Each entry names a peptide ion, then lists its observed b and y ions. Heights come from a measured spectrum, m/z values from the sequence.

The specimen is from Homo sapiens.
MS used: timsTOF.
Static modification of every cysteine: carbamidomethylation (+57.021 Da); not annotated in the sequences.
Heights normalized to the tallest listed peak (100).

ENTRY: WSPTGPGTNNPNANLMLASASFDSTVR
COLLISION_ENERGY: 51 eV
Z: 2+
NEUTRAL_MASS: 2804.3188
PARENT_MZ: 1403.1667
m/z: 1408.624 Int.: 33 = b14
m/z: 1294.581 Int.: 100 = b13
m/z: 1284.625 Int.: 27 = y12
m/z: 1153.585 Int.: 36 = y11
m/z: 1040.501 Int.: 21 = y10
m/z: 969.464 Int.: 34 = y9
m/z: 898.405 Int.: 39 = b9
m/z: 811.394 Int.: 45 = y7
m/z: 784.362 Int.: 41 = b8
m/z: 462.267 Int.: 69 = y4

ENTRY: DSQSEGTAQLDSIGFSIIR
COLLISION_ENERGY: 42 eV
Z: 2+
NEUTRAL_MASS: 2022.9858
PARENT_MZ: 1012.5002
m/z: 1606.844 Int.: 27 = y15
m/z: 1477.801 Int.: 19 = y14
m/z: 1420.779 Int.: 20 = y13
m/z: 1389.613 Int.: 14 = b14
m/z: 1332.591 Int.: 34 = b13
m/z: 1319.732 Int.: 26 = y12
m/z: 1248.695 Int.: 32 = y11
m/z: 1219.507 Int.: 16 = b12
m/z: 1132.475 Int.: 33 = b11
m/z: 1120.636 Int.: 32 = y10
m/z: 1017.448 Int.: 16 = b10
m/z: 1007.552 Int.: 44 = y9
m/z: 904.364 Int.: 20 = b9
m/z: 892.525 Int.: 28 = y8
m/z: 805.493 Int.: 38 = y7
m/z: 776.306 Int.: 56 = b8
m/z: 705.269 Int.: 23 = b7
m/z: 692.409 Int.: 63 = y6
m/z: 635.388 Int.: 36 = y5
m/z: 604.221 Int.: 21 = b6
m/z: 547.199 Int.: 74 = b5
m/z: 488.319 Int.: 60 = y4
m/z: 418.157 Int.: 59 = b4
m/z: 401.287 Int.: 27 = y3
m/z: 331.125 Int.: 100 = b3
m/z: 288.203 Int.: 40 = y2

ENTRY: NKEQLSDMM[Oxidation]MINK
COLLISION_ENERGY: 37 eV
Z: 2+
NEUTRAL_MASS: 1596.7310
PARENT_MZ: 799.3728
m/z: 1355.600 Int.: 30 = y11
m/z: 1337.590 Int.: 36 = b11
m/z: 1226.558 Int.: 27 = y10
m/z: 1224.506 Int.: 56 = b10
m/z: 1098.499 Int.: 69 = y9
m/z: 1093.465 Int.: 49 = b9
m/z: 985.415 Int.: 41 = y8
m/z: 898.383 Int.: 65 = y7
m/z: 815.389 Int.: 58 = b7
m/z: 783.356 Int.: 72 = y6
m/z: 700.362 Int.: 28 = b6
m/z: 613.330 Int.: 38 = b5
m/z: 505.280 Int.: 32 = y4
m/z: 500.246 Int.: 36 = b4
m/z: 374.240 Int.: 40 = y3
m/z: 372.188 Int.: 100 = b3
m/z: 261.156 Int.: 76 = y2
m/z: 243.145 Int.: 68 = b2

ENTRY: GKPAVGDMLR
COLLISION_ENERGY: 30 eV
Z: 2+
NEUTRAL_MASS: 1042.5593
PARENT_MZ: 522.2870
m/z: 858.450 Int.: 100 = y8
m/z: 761.397 Int.: 24 = y7
m/z: 690.360 Int.: 48 = y6
m/z: 625.330 Int.: 16 = b7
m/z: 591.292 Int.: 40 = y5
m/z: 534.270 Int.: 20 = y4
m/z: 453.282 Int.: 25 = b5
m/z: 419.243 Int.: 9 = y3
m/z: 283.176 Int.: 10 = b3

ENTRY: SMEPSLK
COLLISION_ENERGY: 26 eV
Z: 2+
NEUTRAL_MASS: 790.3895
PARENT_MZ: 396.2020
m/z: 704.365 Int.: 81 = y6
m/z: 573.324 Int.: 89 = y5
m/z: 444.282 Int.: 100 = y4
m/z: 348.122 Int.: 50 = b3
m/z: 347.229 Int.: 63 = y3
m/z: 260.197 Int.: 42 = y2

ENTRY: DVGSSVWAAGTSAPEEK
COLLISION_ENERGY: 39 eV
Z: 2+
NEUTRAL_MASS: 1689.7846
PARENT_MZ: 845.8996
m/z: 1476.697 Int.: 17 = y15
m/z: 1332.643 Int.: 16 = y13
m/z: 1245.611 Int.: 20 = y12
m/z: 1146.543 Int.: 30 = y11
m/z: 1031.479 Int.: 32 = b11
m/z: 960.463 Int.: 31 = y10
m/z: 930.432 Int.: 27 = b10
m/z: 889.426 Int.: 100 = y9
m/z: 873.410 Int.: 21 = b9
m/z: 818.389 Int.: 69 = y8
m/z: 802.373 Int.: 15 = b8
m/z: 761.368 Int.: 22 = y7
m/z: 731.336 Int.: 51 = b7
m/z: 660.320 Int.: 99 = y6
m/z: 573.288 Int.: 31 = y5
m/z: 545.257 Int.: 39 = b6
m/z: 502.251 Int.: 45 = y4
m/z: 446.188 Int.: 37 = b5
m/z: 405.198 Int.: 31 = y3
m/z: 359.156 Int.: 53 = b4
m/z: 276.155 Int.: 74 = y2

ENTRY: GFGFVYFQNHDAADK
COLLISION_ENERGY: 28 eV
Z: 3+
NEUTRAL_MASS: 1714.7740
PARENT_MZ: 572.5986
m/z: 1307.601 Int.: 8 = y11
m/z: 1208.533 Int.: 8 = y10
m/z: 1045.470 Int.: 18 = y9
m/z: 898.401 Int.: 11 = y8
m/z: 818.387 Int.: 9 = b7
m/z: 785.341 Int.: 9 = b14 2+
m/z: 770.343 Int.: 13 = y7
m/z: 756.349 Int.: 100 = y13 2+
m/z: 727.839 Int.: 20 = y12 2+
m/z: 727.828 Int.: 16 = b13 2+
m/z: 692.309 Int.: 10 = b12 2+
m/z: 671.319 Int.: 11 = b6
m/z: 656.791 Int.: 13 = b11 2+
m/z: 656.300 Int.: 5 = y6
m/z: 654.304 Int.: 53 = y11 2+
m/z: 604.770 Int.: 67 = y10 2+
m/z: 523.239 Int.: 32 = y9 2+
m/z: 519.241 Int.: 6 = y5
m/z: 508.255 Int.: 11 = b5
m/z: 449.704 Int.: 16 = y8 2+
m/z: 409.187 Int.: 3 = b4
m/z: 404.214 Int.: 23 = y4
m/z: 333.177 Int.: 10 = y3
m/z: 328.654 Int.: 20 = y6 2+
m/z: 262.140 Int.: 12 = y2
m/z: 262.119 Int.: 35 = b3

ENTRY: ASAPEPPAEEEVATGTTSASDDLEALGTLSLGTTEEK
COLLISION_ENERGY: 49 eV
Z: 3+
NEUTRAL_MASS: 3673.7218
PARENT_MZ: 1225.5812
m/z: 1319.705 Int.: 39 = y13
m/z: 1248.668 Int.: 42 = y12
m/z: 1207.548 Int.: 65 = b12
m/z: 1135.584 Int.: 75 = y11
m/z: 1108.479 Int.: 62 = b11
m/z: 1078.563 Int.: 30 = y10
m/z: 977.515 Int.: 38 = y9
m/z: 864.431 Int.: 37 = y8
m/z: 777.399 Int.: 51 = y7
m/z: 664.315 Int.: 26 = y6
m/z: 650.314 Int.: 27 = b7
m/z: 624.838 Int.: 100 = y12 2+
m/z: 607.293 Int.: 33 = y5
m/z: 506.246 Int.: 69 = y4
m/z: 456.209 Int.: 81 = b5

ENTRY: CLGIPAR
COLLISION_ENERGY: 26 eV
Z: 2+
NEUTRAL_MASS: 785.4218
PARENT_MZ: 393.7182
m/z: 626.398 Int.: 18 = y6
m/z: 513.314 Int.: 100 = y5
m/z: 456.293 Int.: 7 = y4
m/z: 343.209 Int.: 49 = y3
m/z: 331.143 Int.: 8 = b3
m/z: 274.122 Int.: 12 = b2

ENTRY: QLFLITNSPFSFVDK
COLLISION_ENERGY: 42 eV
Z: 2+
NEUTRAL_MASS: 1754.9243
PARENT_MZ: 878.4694
m/z: 1367.721 Int.: 13 = y12
m/z: 1254.636 Int.: 36 = y11
m/z: 1248.662 Int.: 10 = b11
m/z: 1141.552 Int.: 44 = y10
m/z: 1040.505 Int.: 12 = y9
m/z: 926.462 Int.: 43 = y8
m/z: 917.509 Int.: 36 = b8
m/z: 839.430 Int.: 66 = y7
m/z: 830.477 Int.: 15 = b7
m/z: 742.377 Int.: 25 = y6
m/z: 716.434 Int.: 45 = b6
m/z: 615.386 Int.: 18 = b5
m/z: 595.309 Int.: 24 = y5
m/z: 508.277 Int.: 26 = y4
m/z: 502.302 Int.: 55 = b4
m/z: 389.218 Int.: 100 = b3
m/z: 361.208 Int.: 17 = y3
m/z: 262.140 Int.: 28 = y2
m/z: 242.150 Int.: 44 = b2

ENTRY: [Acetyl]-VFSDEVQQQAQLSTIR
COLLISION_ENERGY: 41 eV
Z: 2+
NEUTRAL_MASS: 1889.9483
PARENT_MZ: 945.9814
m/z: 1302.596 Int.: 18 = b11
m/z: 1174.537 Int.: 45 = b10
m/z: 1172.638 Int.: 15 = y10
m/z: 1103.500 Int.: 37 = b9
m/z: 1044.580 Int.: 32 = y9
m/z: 975.442 Int.: 35 = b8
m/z: 916.521 Int.: 44 = y8
m/z: 847.383 Int.: 36 = b7
m/z: 788.462 Int.: 27 = y7
m/z: 719.325 Int.: 21 = b6
m/z: 717.425 Int.: 85 = y6
m/z: 620.256 Int.: 23 = b5
m/z: 589.367 Int.: 46 = y5
m/z: 491.214 Int.: 37 = b4
m/z: 476.283 Int.: 50 = y4
m/z: 389.251 Int.: 54 = y3
m/z: 376.187 Int.: 100 = b3
m/z: 288.203 Int.: 22 = y2

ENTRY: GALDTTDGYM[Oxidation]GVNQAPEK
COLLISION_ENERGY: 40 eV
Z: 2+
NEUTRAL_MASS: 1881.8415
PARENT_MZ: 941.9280
m/z: 1209.557 Int.: 25 = y11
m/z: 1041.419 Int.: 50 = b10
m/z: 989.472 Int.: 32 = y9
m/z: 572.304 Int.: 100 = y5
m/z: 458.225 Int.: 80 = b5
m/z: 373.208 Int.: 98 = y3

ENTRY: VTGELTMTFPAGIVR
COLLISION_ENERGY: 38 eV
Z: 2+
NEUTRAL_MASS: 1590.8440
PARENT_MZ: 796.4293
m/z: 1391.735 Int.: 19 = y13
m/z: 1318.671 Int.: 12 = b13
m/z: 1205.671 Int.: 14 = y11
m/z: 1205.587 Int.: 12 = b12
m/z: 1148.566 Int.: 18 = b11
m/z: 1092.587 Int.: 45 = y10
m/z: 1077.529 Int.: 13 = b10
m/z: 991.539 Int.: 20 = y9
m/z: 980.476 Int.: 22 = b9
m/z: 860.499 Int.: 65 = y8
m/z: 833.407 Int.: 39 = b8
m/z: 759.451 Int.: 31 = y7
m/z: 732.360 Int.: 64 = b7
m/z: 612.383 Int.: 100 = y6
m/z: 601.319 Int.: 30 = b6
m/z: 515.330 Int.: 21 = y5
m/z: 500.271 Int.: 22 = b5
m/z: 444.293 Int.: 23 = y4
m/z: 387.187 Int.: 43 = b4
m/z: 274.187 Int.: 47 = y2
m/z: 258.145 Int.: 14 = b3